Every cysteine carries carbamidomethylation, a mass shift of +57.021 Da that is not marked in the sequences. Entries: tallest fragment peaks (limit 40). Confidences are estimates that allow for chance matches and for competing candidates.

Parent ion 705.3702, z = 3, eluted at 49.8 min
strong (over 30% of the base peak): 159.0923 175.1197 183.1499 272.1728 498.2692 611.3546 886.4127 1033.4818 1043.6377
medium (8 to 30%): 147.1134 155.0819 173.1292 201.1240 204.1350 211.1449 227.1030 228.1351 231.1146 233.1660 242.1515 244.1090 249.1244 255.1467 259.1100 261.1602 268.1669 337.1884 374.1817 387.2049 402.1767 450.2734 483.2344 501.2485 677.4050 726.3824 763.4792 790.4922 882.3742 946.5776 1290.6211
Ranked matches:
* SAGWVIPIGSIFCDLPEPR [0.99]
Modifications: only the fixed ones; Molecular formula: C97H148N24O27S; Calculated monoisotopic mass: 2113.0666 Da; Mass error: +10.5 ppm; Intensity explained: 69%; Cleavages seen: 10 of 18; Taxon: Cavia porcellus
Assigned peaks:
y1	175.1197
y2	272.1728
y4	498.2692
y5	611.3546
y6	726.3824
y7	886.4127
y8	1033.4818
y11	1290.6211
b4	402.1767
b5	501.2485
y2-NH3	255.1467
b5-H2O	483.2344
a4	374.1817
SI-CO internal	173.1292
IP-CO internal	183.1499
SI internal	201.1240
IP internal	211.1449
PE internal	227.1030
IF-CO internal	233.1660
GW internal	244.1090
IF internal	261.1602
PIG internal	268.1669
imm W	159.0923

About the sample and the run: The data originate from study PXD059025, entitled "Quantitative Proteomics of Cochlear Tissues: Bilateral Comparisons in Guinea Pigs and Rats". The study's record names Rattus norvegicus and Cavia porcellus. Experimental condition: run type: fraction series; material: cochlea (whole tissue); health: healthy; extract: SDS-PAGE in-gel trypsin digest; fraction: gel slice 4. Digested with trypsin. Run on Q Exactive, fragmented with HCD.